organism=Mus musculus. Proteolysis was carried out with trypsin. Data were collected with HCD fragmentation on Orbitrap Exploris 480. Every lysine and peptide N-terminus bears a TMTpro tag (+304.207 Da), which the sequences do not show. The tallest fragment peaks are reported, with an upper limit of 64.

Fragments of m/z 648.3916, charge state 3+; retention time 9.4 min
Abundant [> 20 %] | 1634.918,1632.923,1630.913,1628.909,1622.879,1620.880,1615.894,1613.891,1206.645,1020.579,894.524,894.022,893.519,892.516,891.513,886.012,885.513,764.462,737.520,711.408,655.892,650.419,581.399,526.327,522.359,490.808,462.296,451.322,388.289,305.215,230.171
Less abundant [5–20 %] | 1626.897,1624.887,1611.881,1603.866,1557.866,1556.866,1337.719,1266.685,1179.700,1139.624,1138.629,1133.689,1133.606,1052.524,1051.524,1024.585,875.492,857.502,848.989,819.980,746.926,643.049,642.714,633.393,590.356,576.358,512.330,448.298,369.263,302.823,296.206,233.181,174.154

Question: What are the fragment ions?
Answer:
y1 +K	451.322
y2 +A	522.359
y3 +Q	650.419
y4 +N	764.462
y5 +Q	892.516
y7 +GA	1020.579
y9 +GE	1206.645
b1 +K	737.520
b1^2+	369.263
b3^2+ +GE	462.296
b4^2+ +G	490.808
b5^2+ +A	526.327
b6 +Q	1179.700
b6^2+	590.356
b8^2+ +NQ	711.408
b9^2+ +A	746.926
y3-17	633.393
y5-17	875.492
parent-17^3+	642.714
tag ion	305.215
parent-17^3+ isotope	643.049
y5 isotope	893.519

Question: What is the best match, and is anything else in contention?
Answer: KGEGAQNQAK (99%)

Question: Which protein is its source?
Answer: Ribosome-binding protein 1 (Rrbp1, Q99PL5), residues 220 to 229.

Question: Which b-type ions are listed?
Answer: b1, b3, b4, b5, b6, b8 and b9.

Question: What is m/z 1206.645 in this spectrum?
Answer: The signal at m/z 1206.645 corresponds to y9, namely the last 9 residues (GEGAQNQAK), charge 1+.